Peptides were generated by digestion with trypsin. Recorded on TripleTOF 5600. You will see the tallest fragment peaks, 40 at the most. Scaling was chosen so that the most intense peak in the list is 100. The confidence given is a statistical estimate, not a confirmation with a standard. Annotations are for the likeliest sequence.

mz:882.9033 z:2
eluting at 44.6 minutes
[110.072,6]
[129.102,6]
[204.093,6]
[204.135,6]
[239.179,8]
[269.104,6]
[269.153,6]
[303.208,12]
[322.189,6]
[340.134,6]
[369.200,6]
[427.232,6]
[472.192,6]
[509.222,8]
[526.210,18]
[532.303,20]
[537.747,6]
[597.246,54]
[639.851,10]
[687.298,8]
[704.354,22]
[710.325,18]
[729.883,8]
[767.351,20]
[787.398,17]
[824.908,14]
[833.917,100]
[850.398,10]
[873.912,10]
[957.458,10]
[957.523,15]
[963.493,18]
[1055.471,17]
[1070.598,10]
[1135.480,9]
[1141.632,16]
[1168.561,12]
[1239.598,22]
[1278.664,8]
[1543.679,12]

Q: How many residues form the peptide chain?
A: Residue count: 17.

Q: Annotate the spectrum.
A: 204.14 [y2]; 303.21 [y3]; 532.30 [y5]; 704.35 [y7]; 1055.47 [y10]; 1168.56 [y11]; 1239.60 [y12]; 526.21 [b5]; 597.25 [b6]; 710.33 [b7]; 767.35 [b8]; 129.10 [y1-H2O]; 787.40 [y8-H3PO4]; 1070.60 [y11-H3PO4]; 1141.63 [y12-H3PO4]; 1278.66 [y13-H3PO4]; 639.85 [y13-H3PO4++]; 1543.68 [b15-H2O]; 833.92 [p-H3PO4++]; 873.91 [p-H2O++]; 322.19 [internal HAL]; 110.07 [imm. H]

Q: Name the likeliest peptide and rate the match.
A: DAAMHALGLT[+79.9663]GDQTVGK (prob. 98%)

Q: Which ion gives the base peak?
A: The signal at m/z 833.917 is annotated p-H3PO4++: the whole peptide after loss of phosphoric acid.